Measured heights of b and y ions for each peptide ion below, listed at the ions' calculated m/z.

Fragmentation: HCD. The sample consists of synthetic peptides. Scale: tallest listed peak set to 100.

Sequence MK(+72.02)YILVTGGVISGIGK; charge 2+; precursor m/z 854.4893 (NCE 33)
ion 147.113: 24.1 y1
ion 204.134: 18.9 y2
ion 332.164: 100.0 b2
ion 461.272: 32.1 y5
ion 495.227: 82.8 b3
ion 574.356: 30.5 y6
ion 608.311: 19.3 b4
ion 730.446: 13.8 y8
ion 787.467: 34.2 y9
ion 888.515: 59.8 y10
ion 987.583: 49.3 y11
ion 1100.667: 48.8 y12
ion 1213.751: 33.8 y13
ion 1376.815: 24.1 y14

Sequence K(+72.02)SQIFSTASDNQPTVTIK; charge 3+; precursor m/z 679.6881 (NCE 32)
ion 147.113: 54.5 y1
ion 260.197: 14.0 y2
ion 265.153: 0.5 b4++
ion 288.155: 18.0 b2
ion 329.710: 11.0 y6++
ion 338.687: 8.2 b5++
ion 361.245: 29.8 y3
ion 416.214: 32.9 b3
ion 432.727: 1.2 b7++
ion 450.761: 0.5 y8++
ion 460.313: 4.7 y4
ion 468.245: 4.9 b8++
ion 511.761: 1.5 b9++
ion 529.298: 49.8 b4
ion 561.361: 6.1 y5
ion 569.275: 2.3 b10++
ion 587.309: 0.8 y11++
ion 658.413: 100.0 y6
ion 676.366: 22.1 b5
ion 681.349: 1.0 y13++
ion 690.326: 1.9 b12++
ion 763.398: 9.8 b6
ion 786.472: 7.5 y7
ion 864.446: 0.8 b7
ion 900.515: 13.0 y8
ion 1015.542: 9.3 y9
ion 1022.515: 1.1 b9
ion 1102.574: 16.1 y10
ion 1137.542: 3.2 b10
ion 1173.611: 5.3 y11
ion 1251.585: 0.8 b11
ion 1274.659: 2.1 y12
ion 1361.691: 1.4 y13
ion 1379.644: 2.1 b12

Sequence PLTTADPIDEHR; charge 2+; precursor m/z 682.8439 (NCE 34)
ion 175.119: 16.5 y1
ion 211.144: 25.4 b2
ion 312.178: 12.6 y2
ion 312.192: 8.1 b3
ion 383.696: 5.5 y6++
ion 413.239: 1.9 b4
ion 441.220: 16.0 y3
ion 484.277: 1.1 b5
ion 527.252: 0.9 y9++
ion 556.247: 4.2 y4
ion 577.775: 2.2 y10++
ion 599.304: 8.1 b6
ion 634.318: 1.3 y11++
ion 669.331: 2.1 y5
ion 766.384: 100.0 y6
ion 881.411: 20.2 y7
ion 952.448: 16.5 y8
ion 1053.496: 22.3 y9
ion 1053.510: 22.3 b10
ion 1154.544: 40.8 y10
ion 1267.628: 6.4 y11

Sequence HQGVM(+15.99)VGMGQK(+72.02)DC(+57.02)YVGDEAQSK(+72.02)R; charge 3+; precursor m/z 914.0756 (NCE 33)
ion 175.119: 9.2 y1
ion 375.235: 3.3 y2
ion 462.267: 12.1 y3
ion 531.265: 4.7 y9++
ion 590.326: 8.3 y4
ion 612.796: 1.8 y10++
ion 661.363: 14.3 y5
ion 790.405: 15.2 y6
ion 905.432: 11.6 y7
ion 942.923: 13.7 y15++
ion 962.454: 100.0 y8
ion 1061.522: 34.0 y9
ion 1384.616: 2.7 y11